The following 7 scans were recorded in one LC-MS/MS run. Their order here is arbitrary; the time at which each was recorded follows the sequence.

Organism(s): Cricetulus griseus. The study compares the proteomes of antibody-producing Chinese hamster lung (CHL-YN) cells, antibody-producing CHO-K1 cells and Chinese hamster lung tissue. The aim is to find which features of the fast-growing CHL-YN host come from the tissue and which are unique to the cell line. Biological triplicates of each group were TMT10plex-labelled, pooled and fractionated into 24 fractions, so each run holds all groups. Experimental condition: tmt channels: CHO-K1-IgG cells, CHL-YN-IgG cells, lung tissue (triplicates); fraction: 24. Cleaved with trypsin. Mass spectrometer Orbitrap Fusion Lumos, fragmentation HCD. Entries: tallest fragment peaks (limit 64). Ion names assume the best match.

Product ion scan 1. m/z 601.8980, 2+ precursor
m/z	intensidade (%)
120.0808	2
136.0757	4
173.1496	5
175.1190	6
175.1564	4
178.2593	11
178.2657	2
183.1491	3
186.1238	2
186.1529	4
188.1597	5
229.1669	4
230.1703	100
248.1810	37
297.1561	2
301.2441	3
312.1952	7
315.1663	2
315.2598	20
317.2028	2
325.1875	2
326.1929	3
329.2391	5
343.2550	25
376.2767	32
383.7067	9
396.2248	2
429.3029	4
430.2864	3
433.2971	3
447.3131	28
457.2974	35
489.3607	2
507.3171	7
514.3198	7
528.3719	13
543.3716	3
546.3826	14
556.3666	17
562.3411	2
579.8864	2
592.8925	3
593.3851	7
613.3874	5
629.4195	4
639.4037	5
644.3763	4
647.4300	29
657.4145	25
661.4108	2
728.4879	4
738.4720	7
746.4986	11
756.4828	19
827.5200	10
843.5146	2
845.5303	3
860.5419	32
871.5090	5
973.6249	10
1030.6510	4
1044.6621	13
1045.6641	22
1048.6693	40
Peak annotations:
376.2767: y1
447.3131: y2
546.3826: y3
647.4300: y4
746.4986: y5
860.5419: y6
343.2550: b1
457.2974: b2
556.3666: b3
657.4145: b4
756.4828: b5
827.5200: b6
430.2864: y2-NH3
629.4195: y4-H2O
728.4879: y5-H2O
843.5146: y6-NH3
639.4037: b4-H2O
738.4720: b5-H2O
315.2598: a1
429.3029: a2
528.3719: a3
592.8925: precursor-H2O 2+
593.3851: precursor-NH3 2+
297.1561: internal NVT-H2O
315.1663: internal NVT
230.1703: tag ion
Top candidate: [TMT6plex]-INVTVAK[TMT6plex], 99%
Recorded at 49.0 min

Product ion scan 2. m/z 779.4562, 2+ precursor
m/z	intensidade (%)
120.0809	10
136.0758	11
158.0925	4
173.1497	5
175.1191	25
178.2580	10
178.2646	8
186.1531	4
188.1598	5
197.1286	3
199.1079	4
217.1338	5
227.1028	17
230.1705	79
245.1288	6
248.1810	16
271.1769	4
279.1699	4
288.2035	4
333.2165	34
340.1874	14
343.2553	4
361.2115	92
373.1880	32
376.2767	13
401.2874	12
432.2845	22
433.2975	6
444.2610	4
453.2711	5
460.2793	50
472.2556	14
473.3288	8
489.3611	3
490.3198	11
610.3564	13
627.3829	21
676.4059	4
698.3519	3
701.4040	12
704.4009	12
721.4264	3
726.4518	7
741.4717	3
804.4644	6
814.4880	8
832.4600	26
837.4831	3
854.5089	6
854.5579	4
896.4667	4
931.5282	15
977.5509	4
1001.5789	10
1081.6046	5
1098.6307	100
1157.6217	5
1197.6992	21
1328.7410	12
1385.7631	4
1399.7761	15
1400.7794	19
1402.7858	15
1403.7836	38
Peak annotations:
175.1191: y1
288.2035: y2
401.2874: y3
627.3829: y5
726.4518: y6
854.5089: y7
1001.5789: y8
1098.6307: y9
1197.6992: y10
361.2115: b1
460.2793: b2
704.4009: b4
832.4600: b5
931.5282: b6
1157.6217: b8
158.0925: y1-NH3
271.1769: y2-NH3
610.3564: y5-NH3
837.4831: y7-NH3
1081.6046: y9-NH3
333.2165: a1
432.2845: a2
676.4059: a4
804.4644: a5
197.1286: internal VP
199.1079: internal PE-CO
217.1338: internal PF-CO
227.1028: internal PE
245.1288: internal PF
340.1874: internal PEI
373.1880: internal PFQ
453.2711: internal PEIL
472.2556: internal VPFQ
698.3519: internal PFQVPE
120.0809: imm(F)
230.1705: tag ion
Top candidate: [TMT6plex]-MVPFQVPEILR, 99%
Recorded at 74.3 min

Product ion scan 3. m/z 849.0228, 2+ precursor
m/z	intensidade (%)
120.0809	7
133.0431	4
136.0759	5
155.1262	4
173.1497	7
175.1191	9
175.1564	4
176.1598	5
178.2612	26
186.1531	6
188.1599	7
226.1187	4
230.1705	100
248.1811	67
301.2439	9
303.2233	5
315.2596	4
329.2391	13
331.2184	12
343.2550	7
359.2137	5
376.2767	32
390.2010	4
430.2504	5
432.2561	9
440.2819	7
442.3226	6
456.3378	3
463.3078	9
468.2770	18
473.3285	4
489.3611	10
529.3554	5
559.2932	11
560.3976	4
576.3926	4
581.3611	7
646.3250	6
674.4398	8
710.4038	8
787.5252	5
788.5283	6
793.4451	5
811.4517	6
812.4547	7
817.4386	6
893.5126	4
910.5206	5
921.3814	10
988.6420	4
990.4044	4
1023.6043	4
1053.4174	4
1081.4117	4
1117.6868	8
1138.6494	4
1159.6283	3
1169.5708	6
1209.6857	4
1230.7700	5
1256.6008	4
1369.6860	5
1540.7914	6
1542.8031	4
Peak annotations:
376.2767: y1
489.3611: y2
560.3976: y3
674.4398: y4
787.5252: y5
331.2184: b1
468.2770: b2
581.3611: b3
710.4038: b4
811.4517: b5
910.5206: b6
1023.6043: b7
793.4451: b5-H2O
303.2233: a1
440.2819: a2
230.1705: tag ion
Top candidate: [TMT6plex]-THIETVINALK[TMT6plex], 99%
Recorded at 59.6 min

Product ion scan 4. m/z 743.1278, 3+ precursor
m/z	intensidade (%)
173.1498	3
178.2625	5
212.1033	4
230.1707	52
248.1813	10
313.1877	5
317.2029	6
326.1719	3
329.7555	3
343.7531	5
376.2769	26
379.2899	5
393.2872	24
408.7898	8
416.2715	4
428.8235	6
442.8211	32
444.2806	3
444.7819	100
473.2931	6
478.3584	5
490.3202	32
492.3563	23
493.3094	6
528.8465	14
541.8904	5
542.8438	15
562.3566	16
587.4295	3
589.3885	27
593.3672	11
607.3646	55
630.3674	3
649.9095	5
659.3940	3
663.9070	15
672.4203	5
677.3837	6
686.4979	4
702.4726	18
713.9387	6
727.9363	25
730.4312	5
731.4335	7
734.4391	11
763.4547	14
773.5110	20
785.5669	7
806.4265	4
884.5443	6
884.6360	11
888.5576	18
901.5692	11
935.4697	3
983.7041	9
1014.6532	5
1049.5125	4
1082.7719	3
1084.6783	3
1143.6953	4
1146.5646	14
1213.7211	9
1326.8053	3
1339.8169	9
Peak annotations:
376.2769: y1
490.3202: y2
589.3885: y3
702.4726: y4
773.5110: y5
901.5692: y6
1014.6532: y7
1143.6953: y8
1339.8169: y10
317.2029: b1
416.2715: b2
888.5576: b4
444.7819: b4 2+
493.3094: b5 2+
1084.6783: b6
542.8438: b6 2+
1213.7211: b7
607.3646: b7 2+
1326.8053: b8
663.9070: b8 2+
727.9363: b9 2+
763.4547: b10 2+
473.2931: y2-NH3
884.5443: y6-NH3
313.1877: internal IQA
326.1719: internal PVE
230.1707: tag ion
Top candidate: [TMT6plex]-SVK[TMT6plex]DPVEIQALVNK[TMT6plex], 99%
Recorded at 59.5 min

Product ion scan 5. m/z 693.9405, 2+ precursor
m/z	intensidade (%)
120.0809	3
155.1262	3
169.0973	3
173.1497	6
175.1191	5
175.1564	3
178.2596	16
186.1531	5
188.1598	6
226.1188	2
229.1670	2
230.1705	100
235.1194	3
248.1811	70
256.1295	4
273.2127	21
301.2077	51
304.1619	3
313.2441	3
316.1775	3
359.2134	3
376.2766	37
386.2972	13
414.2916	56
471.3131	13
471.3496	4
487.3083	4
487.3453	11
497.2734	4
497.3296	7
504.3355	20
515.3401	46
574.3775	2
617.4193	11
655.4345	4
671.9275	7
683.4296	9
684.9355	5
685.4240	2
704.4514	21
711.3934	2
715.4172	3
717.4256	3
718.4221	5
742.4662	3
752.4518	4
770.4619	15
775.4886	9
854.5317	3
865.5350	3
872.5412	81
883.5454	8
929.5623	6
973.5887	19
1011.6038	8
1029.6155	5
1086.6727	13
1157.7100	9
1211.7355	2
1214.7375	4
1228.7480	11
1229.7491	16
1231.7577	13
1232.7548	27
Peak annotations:
376.2766: y1
504.3355: y2
617.4193: y3
704.4514: y4
775.4886: y5
872.5412: y6
973.5887: y7
1086.6727: y8
301.2077: b1
414.2916: b2
515.3401: b3
683.4296: b5
770.4619: b6
883.5454: b7
1011.6038: b8
487.3083: y2-NH3
854.5317: y6-H2O
497.3296: b3-H2O
752.4518: b6-H2O
865.5350: b7-H2O
273.2127: a1
386.2972: a2
487.3453: a3
655.4345: a5
742.4662: a6
684.9355: precursor-H2O 2+
685.4240: precursor-NH3 2+
169.0973: internal PA
256.1295: internal PAS
497.2734: internal PASLQ
230.1705: tag ion
Top candidate: [TMT6plex]-ALTPASLQK[TMT6plex], 99%
Recorded at 50.4 min

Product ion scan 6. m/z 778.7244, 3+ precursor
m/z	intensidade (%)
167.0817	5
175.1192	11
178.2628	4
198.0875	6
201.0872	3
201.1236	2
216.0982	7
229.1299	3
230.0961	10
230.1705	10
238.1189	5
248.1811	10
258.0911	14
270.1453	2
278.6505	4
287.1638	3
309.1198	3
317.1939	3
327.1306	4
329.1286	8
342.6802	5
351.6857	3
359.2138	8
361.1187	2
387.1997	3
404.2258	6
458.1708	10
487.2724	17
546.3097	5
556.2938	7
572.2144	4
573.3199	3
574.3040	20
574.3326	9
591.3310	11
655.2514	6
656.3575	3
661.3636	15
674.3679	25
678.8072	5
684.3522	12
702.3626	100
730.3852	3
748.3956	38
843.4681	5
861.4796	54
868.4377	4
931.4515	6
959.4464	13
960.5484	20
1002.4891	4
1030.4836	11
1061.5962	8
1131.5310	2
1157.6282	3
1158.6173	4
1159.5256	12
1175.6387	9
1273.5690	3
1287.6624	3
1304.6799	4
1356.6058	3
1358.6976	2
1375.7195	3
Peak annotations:
175.1192: y1
317.1939: y3
404.2258: y4
574.3326: y6
661.3636: y7
748.3956: y8
861.4796: y9
960.5484: y10
1061.5962: y11
1175.6387: y12
1304.6799: y13
1375.7195: y14
359.2138: b1
487.2724: b2
574.3040: b3
702.3626: b4
959.4464: b6
1030.4836: b7
1159.5256: b8
1273.5690: b9
229.1299: y2-NH3
387.1997: y4-NH3
730.3852: y8-H2O
843.4681: y9-H2O
1157.6282: y12-H2O
1158.6173: y12-NH3
1287.6624: y13-NH3
1358.6976: y14-NH3
556.2938: b3-H2O
684.3522: b4-H2O
1356.6058: b10-H2O
546.3097: a3
674.3679: a4
931.4515: a6
1002.4891: a7
1131.5310: a8
198.0875: internal QS-H2O
201.0872: internal AE
201.1236: internal TV
216.0982: internal QS
230.0961: internal PC[Carbamidomethyl]-CO
258.0911: internal PC[Carbamidomethyl]
329.1286: internal PC[Carbamidomethyl]A
361.1187: internal C[Carbamidomethyl]AE
458.1708: internal PC[Carbamidomethyl]AE
572.2144: internal PC[Carbamidomethyl]AEN
230.1705: tag ion
Top candidate: [TMT6plex]-EQSQPC[Carbamidomethyl]AENTVLSSGLSAAR, 99%
Recorded at 51.5 min

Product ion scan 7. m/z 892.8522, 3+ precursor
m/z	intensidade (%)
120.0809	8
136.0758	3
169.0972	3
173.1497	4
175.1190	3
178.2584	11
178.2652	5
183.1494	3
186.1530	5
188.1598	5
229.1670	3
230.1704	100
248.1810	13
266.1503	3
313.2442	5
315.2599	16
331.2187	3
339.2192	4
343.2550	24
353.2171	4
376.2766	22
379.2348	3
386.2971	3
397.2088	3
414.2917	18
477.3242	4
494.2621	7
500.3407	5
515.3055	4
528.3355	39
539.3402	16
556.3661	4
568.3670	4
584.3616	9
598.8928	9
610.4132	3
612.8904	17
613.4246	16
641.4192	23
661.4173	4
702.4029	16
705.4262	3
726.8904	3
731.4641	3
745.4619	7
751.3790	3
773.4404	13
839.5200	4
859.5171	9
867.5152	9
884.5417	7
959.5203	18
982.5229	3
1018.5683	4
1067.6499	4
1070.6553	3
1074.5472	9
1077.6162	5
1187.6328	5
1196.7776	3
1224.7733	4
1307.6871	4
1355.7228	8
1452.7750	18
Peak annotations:
376.2766: y1
539.3402: y2
702.4029: y3
773.4404: y4
959.5203: y5
1074.5472: y6
1187.6328: y7
1355.7228: y9
1452.7750: y10
726.8904: y10 2+
1018.5683: y13 2+
343.2550: b1
414.2917: b2
528.3355: b3
641.4192: b4
867.5152: b6
1224.7733: b7
612.8904: b7 2+
661.4173: b8 2+
745.4619: b10 2+
859.5171: b12 2+
315.2599: a1
386.2971: a2
500.3407: a3
613.4246: a4
839.5200: a6
1196.7776: a7
169.0972: internal PA
266.1503: internal PPA
379.2348: internal PPAI
397.2088: internal PAID
494.2621: internal PPAID
584.3616: internal PEK[TMT6plex]
136.0758: imm(Y)
230.1704: tag ion
Top candidate: [TMT6plex]-LANLPEK[TMT6plex]PPAIDWAYYK[TMT6plex], 99%
Recorded at 67.8 min